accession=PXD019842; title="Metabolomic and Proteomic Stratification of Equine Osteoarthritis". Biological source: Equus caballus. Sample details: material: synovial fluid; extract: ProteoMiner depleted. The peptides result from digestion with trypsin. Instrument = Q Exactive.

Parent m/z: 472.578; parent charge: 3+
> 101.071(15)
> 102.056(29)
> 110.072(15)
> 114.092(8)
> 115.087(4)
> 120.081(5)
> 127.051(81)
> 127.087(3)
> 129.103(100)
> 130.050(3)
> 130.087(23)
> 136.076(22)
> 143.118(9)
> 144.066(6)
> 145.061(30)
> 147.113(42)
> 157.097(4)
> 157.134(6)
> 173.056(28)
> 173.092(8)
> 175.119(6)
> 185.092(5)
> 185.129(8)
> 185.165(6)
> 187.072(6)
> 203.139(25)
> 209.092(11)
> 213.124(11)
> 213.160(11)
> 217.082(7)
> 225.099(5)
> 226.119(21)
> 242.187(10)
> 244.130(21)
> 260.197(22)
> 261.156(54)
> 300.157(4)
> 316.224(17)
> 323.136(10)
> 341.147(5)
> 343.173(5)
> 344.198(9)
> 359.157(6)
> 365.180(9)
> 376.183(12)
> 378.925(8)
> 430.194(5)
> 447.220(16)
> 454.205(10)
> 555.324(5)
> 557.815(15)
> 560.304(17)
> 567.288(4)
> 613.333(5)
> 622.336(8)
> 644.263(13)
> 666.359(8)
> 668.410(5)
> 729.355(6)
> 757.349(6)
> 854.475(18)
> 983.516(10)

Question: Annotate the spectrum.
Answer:
| m/z | ion |
|---|---|
| 147.113 | y1 +K |
| 261.156 | y2 +N |
| 376.183 | y3 +D |
| 447.220 | y4 +A |
| 560.304 | y5 +L |
| 557.815 | y10²⁺ |
| 622.336 | y11²⁺ +E |
| 173.056 | b2 +GD |
| 644.263 | b6 |
| 757.349 | b7 +I |
| 129.103 | y1-H2O |
| 130.087 | y1-NH3 |
| 244.130 | y2-NH3 |
| 359.157 | y3-NH3 |
| 430.194 | y4-NH3 |
| 613.333 | y11-H2O²⁺ |
| 145.061 | a2 |
| 729.355 | a7 |
| 300.157 | LAD internal |
| 343.173 | GER internal |
| 102.056 | E immonium |

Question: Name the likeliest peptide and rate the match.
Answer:
1. GDEGERIVLADNK [0.99]

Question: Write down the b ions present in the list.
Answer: b2, b6 and b7.

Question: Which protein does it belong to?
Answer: Joining chain of multimeric IgA and IgM (A0A9L0RV55), residues 216 to 228; it is shared, with other genes numbering 8.

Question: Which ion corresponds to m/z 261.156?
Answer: The ion observed at m/z 261.156 is y2. It represents the last 2 residues (NK), charge 1+.

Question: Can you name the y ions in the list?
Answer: y1, y2, y3, y4, y5, y10 and y11.